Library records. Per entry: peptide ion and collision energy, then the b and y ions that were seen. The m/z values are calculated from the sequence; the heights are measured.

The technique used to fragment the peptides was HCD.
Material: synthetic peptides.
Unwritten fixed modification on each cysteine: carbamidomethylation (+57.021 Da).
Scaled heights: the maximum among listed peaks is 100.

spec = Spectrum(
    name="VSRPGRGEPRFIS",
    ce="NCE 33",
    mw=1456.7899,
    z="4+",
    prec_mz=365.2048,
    peaks={
    106.050: (11, "y1"),
    172.108: (1, "b3²⁺"),
    187.108: (1, "b2"),
    219.134: (1, "y2"),
    280.488: (1, "b8³⁺"),
    310.182: (1, "y5²⁺"),
    343.209: (1, "b3"),
    364.872: (39, "b10³⁺"),
    372.537: (1, "y10³⁺"),
    413.895: (5, "b11³⁺"),
    420.228: (7, "b8²⁺"),
    424.570: (15, "y11³⁺"),
    451.590: (1, "b12³⁺"),
    453.581: (100, "y12³⁺"),
    468.754: (2, "b9²⁺"),
    481.264: (1, "y8²⁺"),
    509.775: (1, "y9²⁺"),
    546.805: (1, "b10²⁺"),
    558.301: (25, "y10²⁺"),
    619.356: (9, "y5"),
    805.420: (1, "y7")
}
)

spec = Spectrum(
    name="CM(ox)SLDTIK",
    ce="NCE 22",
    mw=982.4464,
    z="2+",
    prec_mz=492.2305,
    peaks={
    147.113: (30, "y1"),
    260.197: (9, "y2"),
    308.073: (37, "b2"),
    361.245: (24, "y3"),
    395.105: (5, "b3"),
    412.215: (2, "y7²⁺"),
    476.271: (17, "y4"),
    508.189: (4, "b4"),
    589.356: (12, "y5"),
    623.216: (19, "b5"),
    676.388: (100, "y6"),
    724.264: (6, "b6"),
    823.423: (11, "y7"),
    837.348: (7, "b7")
}
)

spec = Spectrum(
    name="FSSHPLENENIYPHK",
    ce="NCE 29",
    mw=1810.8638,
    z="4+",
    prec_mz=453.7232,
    peaks={
    147.113: (21, "y1"),
    272.648: (6, "y4²⁺"),
    284.172: (52, "y2"),
    329.190: (3, "y5²⁺"),
    381.224: (100, "y3"),
    386.211: (3, "y6²⁺"),
    399.693: (3, "b7²⁺"),
    451.898: (3, "y11³⁺"),
    456.714: (21, "b8²⁺"),
    459.199: (10, "b4"),
    497.584: (2, "y12³⁺"),
    521.235: (23, "b9²⁺"),
    544.288: (62, "y4"),
    555.606: (8, "y14³⁺"),
    555.927: (6, "b14³⁺"),
    578.257: (9, "b10²⁺"),
    628.817: (3, "y10²⁺"),
    657.372: (18, "y5"),
    669.336: (15, "b6"),
    677.344: (25, "y11²⁺"),
    771.415: (16, "y6"),
    798.378: (18, "b7"),
    900.457: (2, "y7"),
    912.421: (20, "b8"),
    1041.464: (19, "b9"),
    1155.506: (11, "b10")
}
)

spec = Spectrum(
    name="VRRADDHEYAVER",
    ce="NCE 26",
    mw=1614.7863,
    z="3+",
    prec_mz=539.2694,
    peaks={
    175.119: (6, "y1"),
    299.675: (17, "b5²⁺"),
    357.188: (100, "b6²⁺"),
    403.230: (1, "y3"),
    425.718: (3, "b7²⁺"),
    452.220: (5, "y7²⁺"),
    474.267: (1, "y4"),
    490.239: (4, "b8²⁺"),
    509.733: (3, "y8²⁺"),
    571.771: (2, "b9²⁺"),
    598.342: (1, "b5"),
    602.765: (1, "y10²⁺"),
    607.289: (2, "b10²⁺"),
    637.330: (4, "y5"),
    656.823: (2, "b11²⁺"),
    680.816: (1, "y11²⁺"),
    713.369: (2, "b6"),
    721.345: (9, "b12²⁺"),
    766.373: (2, "y6"),
    903.432: (31, "y7"),
    1018.459: (4, "y8")
}
)

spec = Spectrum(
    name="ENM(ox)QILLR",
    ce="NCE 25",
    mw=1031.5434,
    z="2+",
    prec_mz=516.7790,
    peaks={
    175.119: (36, "y1"),
    244.093: (6, "b2"),
    288.203: (52, "y2"),
    321.719: (1, "y5²⁺"),
    391.128: (5, "b3"),
    395.236: (24, "y6²⁺"),
    401.287: (100, "y3"),
    452.258: (10, "y7²⁺"),
    514.371: (41, "y4"),
    519.187: (3, "b4"),
    632.271: (3, "b5"),
    642.430: (36, "y5"),
    745.355: (2, "b6"),
    789.465: (16, "y6"),
    858.439: (1, "b7"),
    903.508: (1, "y7")
}
)